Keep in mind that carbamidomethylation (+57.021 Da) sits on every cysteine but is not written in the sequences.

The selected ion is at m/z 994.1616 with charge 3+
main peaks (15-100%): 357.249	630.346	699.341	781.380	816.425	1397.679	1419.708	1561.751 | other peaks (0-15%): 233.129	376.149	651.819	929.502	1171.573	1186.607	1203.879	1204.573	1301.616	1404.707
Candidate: GTGPGGLVLAGHSDTVPYDEQLWASDPLK
Probability correct: 0.90
Calculated monoisotopic mass: 2979.4614 Da; Precursor mass error: +0.5 ppm; Intensity explained: 79%; Protein: Acetylornithine deacetylase (argE, Q88CJ5); Residues the ladder does not order: G1-V8, L9-V16, P17-Y18, E20-Q21, A24-D26, P27-K29
Annotation: y3 = 357.249, y6 = 630.346, y7 = 816.425, y8 = 929.502, y10 = 1186.607, y11 = 1301.616, y13 = 1561.751, y13^2 = 781.380, y21^2 = 1171.573, b16 = 1419.708, b15-H2O^2 = 651.819, int(PYD) = 376.149

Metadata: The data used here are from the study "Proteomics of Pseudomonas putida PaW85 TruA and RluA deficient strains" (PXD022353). The sample was sourced from Pseudomonas putida KT2440. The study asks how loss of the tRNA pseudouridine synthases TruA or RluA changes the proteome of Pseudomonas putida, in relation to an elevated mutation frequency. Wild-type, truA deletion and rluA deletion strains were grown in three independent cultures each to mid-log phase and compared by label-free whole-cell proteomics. Enzyme: trypsin. Acquisition instrument: LTQ Orbitrap XL.